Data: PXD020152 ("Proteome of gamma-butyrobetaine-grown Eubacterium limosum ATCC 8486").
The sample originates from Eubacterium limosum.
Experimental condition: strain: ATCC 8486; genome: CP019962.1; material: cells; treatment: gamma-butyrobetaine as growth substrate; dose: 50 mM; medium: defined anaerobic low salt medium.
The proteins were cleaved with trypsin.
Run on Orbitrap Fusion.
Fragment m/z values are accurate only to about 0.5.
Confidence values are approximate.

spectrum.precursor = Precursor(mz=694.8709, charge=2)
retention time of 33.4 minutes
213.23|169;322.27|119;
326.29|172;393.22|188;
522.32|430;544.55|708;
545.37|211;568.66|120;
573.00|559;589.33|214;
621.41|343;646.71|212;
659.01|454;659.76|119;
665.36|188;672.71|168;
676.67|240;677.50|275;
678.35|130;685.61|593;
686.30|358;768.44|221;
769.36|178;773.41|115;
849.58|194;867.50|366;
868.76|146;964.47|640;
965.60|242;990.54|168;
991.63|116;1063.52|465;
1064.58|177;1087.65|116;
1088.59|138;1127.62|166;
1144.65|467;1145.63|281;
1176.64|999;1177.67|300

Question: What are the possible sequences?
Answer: LVLVDEVVEMDK
Estimated probability: 0.99

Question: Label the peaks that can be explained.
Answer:
* 1176.64 = y10+
* 964.47 = y8+
* 685.61 = p-H2O++
* 1063.52 = y9+
* 522.32 = y4+ or b5-H2O+
* 867.50 = b8+
* 621.41 = y5+
* 1177.67 = y10+ M+1
* 965.60 = y8+ M+1
* 768.44 = b7+
* 849.58 = b8-H2O+ or y7+
* 393.22 = y3+
* 1064.58 = y9+ M+1
* 326.29 = b3+
* 213.23 = b2+
* 1127.62 = b10+

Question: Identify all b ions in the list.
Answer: b2, b3, b7, b8 and b10.

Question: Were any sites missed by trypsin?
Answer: Missed cleavages: none.

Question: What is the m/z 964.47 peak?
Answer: Identity of m/z 964.47: y8+ - the last 8 residues (DEVVEMDK), charge 1+.

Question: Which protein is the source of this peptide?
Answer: Serine--tRNA ligase (serS, A0AAC9QUM4), residues 27 to 38.